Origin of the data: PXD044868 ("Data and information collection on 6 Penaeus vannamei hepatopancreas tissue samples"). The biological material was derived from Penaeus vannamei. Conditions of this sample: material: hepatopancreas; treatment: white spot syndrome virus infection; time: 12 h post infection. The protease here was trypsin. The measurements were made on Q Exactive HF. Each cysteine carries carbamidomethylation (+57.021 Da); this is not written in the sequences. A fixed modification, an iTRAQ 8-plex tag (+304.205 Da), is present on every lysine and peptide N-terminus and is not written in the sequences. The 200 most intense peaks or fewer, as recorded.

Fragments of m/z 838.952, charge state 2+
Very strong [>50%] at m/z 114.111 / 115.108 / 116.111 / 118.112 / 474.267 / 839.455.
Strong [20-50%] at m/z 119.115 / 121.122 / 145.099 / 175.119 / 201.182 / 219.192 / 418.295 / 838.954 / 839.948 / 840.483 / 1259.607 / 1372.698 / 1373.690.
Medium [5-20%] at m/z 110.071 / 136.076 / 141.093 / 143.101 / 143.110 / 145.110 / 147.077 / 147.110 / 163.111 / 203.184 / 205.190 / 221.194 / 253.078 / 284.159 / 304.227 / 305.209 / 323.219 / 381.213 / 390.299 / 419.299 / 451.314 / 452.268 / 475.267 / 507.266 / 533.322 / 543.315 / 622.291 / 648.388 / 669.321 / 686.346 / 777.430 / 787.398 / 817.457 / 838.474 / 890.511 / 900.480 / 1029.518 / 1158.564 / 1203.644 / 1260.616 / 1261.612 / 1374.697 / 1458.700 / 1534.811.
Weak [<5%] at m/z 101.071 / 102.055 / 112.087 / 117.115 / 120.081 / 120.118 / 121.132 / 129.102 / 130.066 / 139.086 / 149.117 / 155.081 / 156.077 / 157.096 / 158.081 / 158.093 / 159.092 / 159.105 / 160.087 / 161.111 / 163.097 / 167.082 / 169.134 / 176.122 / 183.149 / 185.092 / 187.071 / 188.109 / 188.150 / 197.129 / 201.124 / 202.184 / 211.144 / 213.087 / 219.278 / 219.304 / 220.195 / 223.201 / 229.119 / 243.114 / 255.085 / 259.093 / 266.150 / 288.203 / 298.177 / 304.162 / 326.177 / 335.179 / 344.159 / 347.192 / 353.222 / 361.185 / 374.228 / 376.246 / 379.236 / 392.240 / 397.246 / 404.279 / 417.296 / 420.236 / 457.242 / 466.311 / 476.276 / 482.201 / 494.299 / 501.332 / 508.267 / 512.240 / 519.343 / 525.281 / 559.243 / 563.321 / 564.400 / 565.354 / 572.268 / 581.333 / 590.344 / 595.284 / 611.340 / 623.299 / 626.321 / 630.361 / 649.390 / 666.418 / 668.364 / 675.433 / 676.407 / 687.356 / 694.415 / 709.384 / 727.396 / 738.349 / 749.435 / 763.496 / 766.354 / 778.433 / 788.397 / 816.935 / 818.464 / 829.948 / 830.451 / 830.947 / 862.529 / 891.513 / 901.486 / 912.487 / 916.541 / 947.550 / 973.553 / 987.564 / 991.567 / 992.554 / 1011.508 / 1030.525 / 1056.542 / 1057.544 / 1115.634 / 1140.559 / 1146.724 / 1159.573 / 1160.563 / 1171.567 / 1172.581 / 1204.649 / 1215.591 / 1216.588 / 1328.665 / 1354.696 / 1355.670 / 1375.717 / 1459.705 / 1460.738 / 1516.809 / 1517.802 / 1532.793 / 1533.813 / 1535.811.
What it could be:
- LTEELTPDLGER: very strong
Mods: only the fixed ones | Molecular formula: C65[13C]7H121N18[15N]O26 | Monoisotopic mass: 1675.8935 Da | Share of listed intensity explained: 54% | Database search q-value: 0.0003 | Protein match: Putative G-protein coupled receptor Mth2-like (C7M84_023942, A0A3R7NBS9) | Taxon: Penaeus vannamei | Measured neutral mass: 1675.889 Da
Annotated peaks: 175.119 is y1, 304.162 is y2, 361.185 is y3, 474.267 is y4, 686.346 is y6, 787.398 is y7, 900.480 is y8, 1029.518 is y9, 1158.564 is y10, 1259.607 is y11, 418.295 is b1, 519.343 is b2, 648.388 is b3, 777.430 is b4, 890.511 is b5, 991.567 is b6, 1203.644 is b8, 158.093 is y1-NH3, 344.159 is y3-NH3, 457.242 is y4-NH3, 572.268 is y5-NH3, 669.321 is y6-NH3, 1011.508 is y9-H2O, 1140.559 is y10-H2O, 501.332 is b2-H2O, 973.553 is b6-H2O, 390.299 is a1, 749.435 is a4, 829.948 is precursor-H2O²⁺, 830.451 is precursor-NH3²⁺, 838.954 is precursor²⁺, 102.055 is imm. E, 112.087 is imm. R-NH3, 114.111 is tag reporter, 115.108 is tag reporter, 116.111 is tag reporter, 117.115 is tag reporter, 118.112 is tag reporter, 119.115 is tag reporter, 120.118 is tag reporter, 121.122 is tag reporter, 176.122 is y1 13C, 419.299 is b1 13C, 475.267 is y4 13C, 649.390 is b3 13C, 687.356 is y6 13C, 778.433 is b4 13C, 788.397 is y7 13C, 830.947 is precursor-NH3²⁺ 13C, 839.455 is precursor²⁺ 13C, 891.513 is b5 13C, 901.486 is y8 13C, 1030.525 is y9 13C, 1159.573 is y10 13C, 1204.649 is b8 13C, 1260.616 is y11 13C, 1261.612 is y11 13C2